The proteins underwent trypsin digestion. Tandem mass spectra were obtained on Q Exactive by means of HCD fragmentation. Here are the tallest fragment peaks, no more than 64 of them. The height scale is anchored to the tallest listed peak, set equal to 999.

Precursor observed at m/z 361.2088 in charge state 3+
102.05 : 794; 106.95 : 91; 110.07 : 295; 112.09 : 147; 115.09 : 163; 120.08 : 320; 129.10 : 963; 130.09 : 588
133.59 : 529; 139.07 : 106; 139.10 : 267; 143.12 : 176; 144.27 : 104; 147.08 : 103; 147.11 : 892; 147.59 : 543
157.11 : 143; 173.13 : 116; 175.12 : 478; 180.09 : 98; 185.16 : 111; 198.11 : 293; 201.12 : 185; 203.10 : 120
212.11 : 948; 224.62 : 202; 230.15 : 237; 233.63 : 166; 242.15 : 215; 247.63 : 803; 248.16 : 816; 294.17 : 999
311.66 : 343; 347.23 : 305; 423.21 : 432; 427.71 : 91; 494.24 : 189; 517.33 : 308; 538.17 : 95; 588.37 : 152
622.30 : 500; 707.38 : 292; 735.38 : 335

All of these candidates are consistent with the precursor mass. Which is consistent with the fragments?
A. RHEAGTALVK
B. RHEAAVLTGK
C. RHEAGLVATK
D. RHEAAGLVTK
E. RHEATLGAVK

D, i.e. RHEAAGLVTK.

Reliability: near certain
Ion assignments: immonium E = 102.05; immonium H = 110.07; immonium R-NH3 = 112.09; y1-H2O = 129.10; y1-NH3 = 130.09; b2-NH3 2+ = 139.07; y1 = 147.11; b2 2+ = 147.59; internal VT-CO = 173.13; internal VT = 201.12; b3-H2O 2+ = 203.10; b3 2+ = 212.11; y2-H2O = 230.15; internal AGL = 242.15; b4 2+ = 247.63; y2 = 248.16; b2 = 294.17; b6 2+ = 311.66; y3 = 347.23; b3 = 423.21; b4 = 494.24; y5 = 517.33; y6 = 588.37; b6 = 622.30; b7 = 735.38